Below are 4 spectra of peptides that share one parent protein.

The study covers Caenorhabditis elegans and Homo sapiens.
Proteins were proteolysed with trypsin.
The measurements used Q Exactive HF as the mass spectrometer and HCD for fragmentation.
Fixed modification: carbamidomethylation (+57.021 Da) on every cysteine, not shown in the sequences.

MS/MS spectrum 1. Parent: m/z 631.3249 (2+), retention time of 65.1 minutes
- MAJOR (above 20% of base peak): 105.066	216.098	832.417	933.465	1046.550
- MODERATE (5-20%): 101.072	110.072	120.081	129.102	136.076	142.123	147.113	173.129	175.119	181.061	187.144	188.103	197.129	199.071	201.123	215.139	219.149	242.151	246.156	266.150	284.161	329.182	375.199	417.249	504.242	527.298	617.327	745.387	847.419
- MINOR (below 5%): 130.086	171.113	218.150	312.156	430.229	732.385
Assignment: SQLTSQLEEAR
Estimated confidence: confident, 99%
Labelled peaks: 175.119 (y1); 246.156 (y2); 375.199 (y3); 504.242 (y4); 617.327 (y5); 745.387 (y6); 832.417 (y7); 933.465 (y8); 1046.550 (y9); 216.098 (b2); 329.182 (b3); 430.229 (b4); 199.071 (b2-NH3); 312.156 (b3-NH3); 188.103 (a2); 187.144 (int. LT-CO); 197.129 (int. LT-H2O); 215.139 (int. LT); 242.151 (int. QL); 101.072 (imm. Q)

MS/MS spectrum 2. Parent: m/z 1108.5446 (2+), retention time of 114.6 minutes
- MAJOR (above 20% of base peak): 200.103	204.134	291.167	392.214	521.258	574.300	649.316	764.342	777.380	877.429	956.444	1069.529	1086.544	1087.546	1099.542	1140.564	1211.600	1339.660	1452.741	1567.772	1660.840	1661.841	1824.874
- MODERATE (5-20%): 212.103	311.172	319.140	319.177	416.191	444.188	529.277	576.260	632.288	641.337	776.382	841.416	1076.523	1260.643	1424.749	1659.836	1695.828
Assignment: AQAVRDAEDLAAQLDQETSGK
Estimated confidence: confident, 99%
Labelled peaks: 204.134 (y2); 291.167 (y3); 392.214 (y4); 521.258 (y5); 649.316 (y6); 764.342 (y7); 877.429 (y8); 1076.523 (y10); 1260.643 (y12); 200.103 (b2); 641.337 (b6); 841.416 (b8); 956.444 (b9); 1069.529 (b10); 1140.564 (b11); 1211.600 (b12); 1339.660 (b13); 1452.741 (b14); 1567.772 (b15); 1695.828 (b16); 1824.874 (b17); 632.288 (y6-NH3); 1424.749 (a14); 1099.542 (precursor-H2O²⁺)

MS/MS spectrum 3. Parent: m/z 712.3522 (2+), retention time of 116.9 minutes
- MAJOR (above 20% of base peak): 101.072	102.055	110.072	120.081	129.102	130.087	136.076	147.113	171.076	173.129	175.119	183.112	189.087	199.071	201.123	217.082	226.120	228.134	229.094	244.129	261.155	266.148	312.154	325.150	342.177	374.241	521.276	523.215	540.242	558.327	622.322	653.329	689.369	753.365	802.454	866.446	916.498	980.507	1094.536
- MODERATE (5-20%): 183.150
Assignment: ESLNNLMTM(+15.99)LNK
Estimated confidence: confident, 99%
Labelled peaks: 147.113 (y1); 261.155 (y2); 374.241 (y3); 521.276 (y4); 622.322 (y5); 753.365 (y6); 866.446 (y7); 1094.536 (y9); 217.082 (b2); 129.102 (y1-H2O); 130.087 (y1-NH3); 244.129 (y2-NH3); 558.327 (y5-CH4SO); 689.369 (y6-CH4SO); 802.454 (y7-CH4SO); 916.498 (y8-CH4SO); 199.071 (b2-H2O); 312.154 (b3-H2O); 540.242 (b5-H2O); 653.329 (b6-H2O); 102.055 (a1); 189.087 (a2); 173.129 (int. SL-CO); 183.112 (int. SL-H2O); 201.123 (int. SL); 228.134 (int. LN); 229.094 (int. NN); 342.177 (int. LNN)

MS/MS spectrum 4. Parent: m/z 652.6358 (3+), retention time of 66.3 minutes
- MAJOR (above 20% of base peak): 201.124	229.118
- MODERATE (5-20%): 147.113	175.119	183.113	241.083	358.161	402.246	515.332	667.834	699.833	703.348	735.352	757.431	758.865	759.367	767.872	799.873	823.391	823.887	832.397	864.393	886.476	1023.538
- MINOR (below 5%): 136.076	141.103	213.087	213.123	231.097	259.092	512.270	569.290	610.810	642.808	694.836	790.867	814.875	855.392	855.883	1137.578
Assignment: DLEEANM(+15.99)NHENQLGGLR
Estimated confidence: confident, 99%
Labelled peaks: 175.119 (y1); 402.246 (y4); 515.332 (y5); 757.431 (y7); 886.476 (y8); 1023.538 (y9); 512.270 (y9²⁺); 1137.578 (y10); 569.290 (y10²⁺); 642.808 (y11²⁺); 699.833 (y12²⁺); 735.352 (y13²⁺); 799.873 (y14²⁺); 864.393 (y15²⁺); 229.118 (b2); 358.161 (b3); 610.810 (y11-CH4SO²⁺); 667.834 (y12-CH4SO²⁺); 703.348 (y13-CH4SO²⁺); 767.872 (y14-CH4SO²⁺); 790.867 (y14-H2O²⁺); 832.397 (y15-CH4SO²⁺); 855.392 (y15-H2O²⁺); 855.883 (y15-NH3²⁺); 201.124 (a2); 231.097 (int. EE-CO); 241.083 (int. EE-H2O); 259.092 (int. EE)

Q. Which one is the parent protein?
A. Myosin-4 (unc-54, P02566, Caenorhabditis elegans).